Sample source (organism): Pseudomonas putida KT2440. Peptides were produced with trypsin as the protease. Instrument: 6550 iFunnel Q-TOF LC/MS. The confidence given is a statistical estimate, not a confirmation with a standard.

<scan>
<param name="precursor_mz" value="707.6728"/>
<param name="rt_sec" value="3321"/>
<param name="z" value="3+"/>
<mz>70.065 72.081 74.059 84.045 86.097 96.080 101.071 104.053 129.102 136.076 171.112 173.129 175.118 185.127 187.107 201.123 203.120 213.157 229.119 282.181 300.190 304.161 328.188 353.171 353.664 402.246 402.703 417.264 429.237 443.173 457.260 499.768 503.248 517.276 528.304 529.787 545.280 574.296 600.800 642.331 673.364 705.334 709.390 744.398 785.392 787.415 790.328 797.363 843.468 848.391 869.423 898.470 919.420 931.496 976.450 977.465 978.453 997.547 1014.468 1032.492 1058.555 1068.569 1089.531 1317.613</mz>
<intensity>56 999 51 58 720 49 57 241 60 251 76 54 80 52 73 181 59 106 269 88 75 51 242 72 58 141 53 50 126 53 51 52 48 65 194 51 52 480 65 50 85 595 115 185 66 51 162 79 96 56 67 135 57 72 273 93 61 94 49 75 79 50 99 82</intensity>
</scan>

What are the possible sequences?
* VEVVTPEDYLGDVMGDLNR	99%

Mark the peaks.
- y1, 175.118
- y3, 402.246
- y4, 517.276
- y5, 574.296
- y6, 705.334
- y6++, 353.171
- y7++, 402.703
- y8, 919.420
- y9, 976.450
- y10, 1089.531
- y10++, 545.280
- y14++, 797.363
- b2, 229.119
- b3, 328.188
- b5, 528.304
- b8, 869.423
- b9, 1032.492
- b12, 1317.613
- b9-H2O, 1014.468
- a2, 201.123
- a3, 300.190
- internal LG, 171.112
- internal EVVT, 429.237
- Imm-P, 70.065
- Imm-V, 72.081
- Imm-T, 74.059
- Imm-E-H2O, 84.045
- Imm-L/I, 86.097
- Imm-M, 104.053
- Imm-Y, 136.076